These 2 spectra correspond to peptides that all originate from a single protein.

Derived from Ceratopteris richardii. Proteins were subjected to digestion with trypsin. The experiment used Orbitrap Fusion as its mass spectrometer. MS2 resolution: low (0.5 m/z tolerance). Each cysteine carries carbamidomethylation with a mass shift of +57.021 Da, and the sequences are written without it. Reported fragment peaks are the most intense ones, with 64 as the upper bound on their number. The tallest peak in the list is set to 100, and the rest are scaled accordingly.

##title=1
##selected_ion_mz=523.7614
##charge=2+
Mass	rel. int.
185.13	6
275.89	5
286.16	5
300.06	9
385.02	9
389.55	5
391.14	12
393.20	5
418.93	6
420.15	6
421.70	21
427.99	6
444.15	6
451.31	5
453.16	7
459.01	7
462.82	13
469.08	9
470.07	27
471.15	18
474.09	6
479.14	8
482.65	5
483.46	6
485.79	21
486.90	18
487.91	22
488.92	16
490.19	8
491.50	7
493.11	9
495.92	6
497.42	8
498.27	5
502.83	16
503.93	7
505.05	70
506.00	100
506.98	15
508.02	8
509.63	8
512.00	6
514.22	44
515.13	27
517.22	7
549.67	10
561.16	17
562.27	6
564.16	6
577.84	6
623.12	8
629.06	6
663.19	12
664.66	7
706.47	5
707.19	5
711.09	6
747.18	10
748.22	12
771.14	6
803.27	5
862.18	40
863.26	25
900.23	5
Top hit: ALDWAVDEK [0.99]
Annotation: 275.89: y2; 391.14: y3; 490.19: y4; 561.16: y5; 747.18: y6; 862.18: y7; 185.13: b2; 300.06: b3; 771.14: b7; 900.23: b8; 562.27: y5 isotope; 863.26: y7 isotope

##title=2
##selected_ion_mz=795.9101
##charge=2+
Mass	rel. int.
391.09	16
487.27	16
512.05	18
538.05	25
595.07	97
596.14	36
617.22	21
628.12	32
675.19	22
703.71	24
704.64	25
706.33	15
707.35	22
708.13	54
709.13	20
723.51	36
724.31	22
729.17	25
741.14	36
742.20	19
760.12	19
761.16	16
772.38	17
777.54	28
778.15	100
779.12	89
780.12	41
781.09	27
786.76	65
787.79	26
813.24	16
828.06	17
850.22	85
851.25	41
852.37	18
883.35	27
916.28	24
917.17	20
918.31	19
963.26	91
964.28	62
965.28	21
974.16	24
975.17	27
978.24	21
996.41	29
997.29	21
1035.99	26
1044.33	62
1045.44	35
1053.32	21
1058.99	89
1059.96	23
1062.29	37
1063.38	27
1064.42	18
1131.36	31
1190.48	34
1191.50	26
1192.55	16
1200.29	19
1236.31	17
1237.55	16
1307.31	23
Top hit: GSAGQQVLAALGFDEK [0.99]
Annotation: 391.09: y3; 538.05: y4; 595.07: y5; 708.13: y6; 850.22: y8; 963.26: y9; 1062.29: y10; 1190.48: y11; 628.12: b7; 741.14: b8; 883.35: b10; 996.41: b11; 1053.32: b12; 1200.29: b13; 512.05: b6-NH3; 978.24: b11-H2O; 786.76: parent-H2O^2+; 596.14: y5 isotope; 709.13: y6 isotope; 742.20: b8 isotope; 851.25: y8 isotope; 964.28: y9 isotope; 997.29: b11 isotope; 1063.38: y10 isotope; 1191.50: y11 isotope

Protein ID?
Clp R domain-containing protein (KP509_02G099200, A0A8T2VKI1).

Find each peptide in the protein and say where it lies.
ALDWAVDEK (193-201), GSAGQQVLAALGFDEK (224-239).

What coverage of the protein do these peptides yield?
25 of 255 residues (10%).